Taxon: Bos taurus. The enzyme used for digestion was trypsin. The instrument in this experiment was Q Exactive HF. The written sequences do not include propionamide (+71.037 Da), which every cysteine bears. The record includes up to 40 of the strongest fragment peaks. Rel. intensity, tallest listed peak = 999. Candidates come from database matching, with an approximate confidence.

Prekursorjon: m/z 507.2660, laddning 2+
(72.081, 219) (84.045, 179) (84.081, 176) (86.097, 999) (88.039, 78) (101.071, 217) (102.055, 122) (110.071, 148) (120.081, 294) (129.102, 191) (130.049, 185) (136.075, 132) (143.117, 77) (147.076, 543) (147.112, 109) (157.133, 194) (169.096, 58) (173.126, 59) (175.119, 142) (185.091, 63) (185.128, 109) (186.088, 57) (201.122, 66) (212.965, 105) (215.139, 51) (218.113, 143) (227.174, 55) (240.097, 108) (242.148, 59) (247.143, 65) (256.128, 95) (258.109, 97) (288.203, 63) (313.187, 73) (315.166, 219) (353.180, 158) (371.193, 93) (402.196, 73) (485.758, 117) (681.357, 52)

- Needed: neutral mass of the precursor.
  1012.517 Da, the result of (m/z minus 1.00728) times 2.

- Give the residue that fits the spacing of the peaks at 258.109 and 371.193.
  Peak-to-peak difference 113.084; matches leucine or isoleucine (L/I), residue mass 113.084.

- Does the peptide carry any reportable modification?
  None.

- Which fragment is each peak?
  84.045 immonium E-H2O | 86.097 immonium L/I | 101.071 immonium Q | 102.055 a1 | 130.049 y1-NH3 | 147.076 y1 | 169.096 int. PA | 185.091 int. SP | 218.113 y2 | 227.174 int. LL | 240.097 b2-H2O | 242.148 int. QL | 256.128 int. SPA | 258.109 b2 | 315.166 y3 | 353.180 b3-H2O | 371.193 b3 | 402.196 y4 | 681.357 b6-H2O

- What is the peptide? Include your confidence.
  1. EQLLQSPAQ - secure

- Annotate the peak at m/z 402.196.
  The peak at m/z 402.196 comes from y4, that is, the last 4 residues (SPAQ), charge 1+.

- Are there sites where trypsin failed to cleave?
  No missed sites.

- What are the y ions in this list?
  y1, y2, y3 and y4.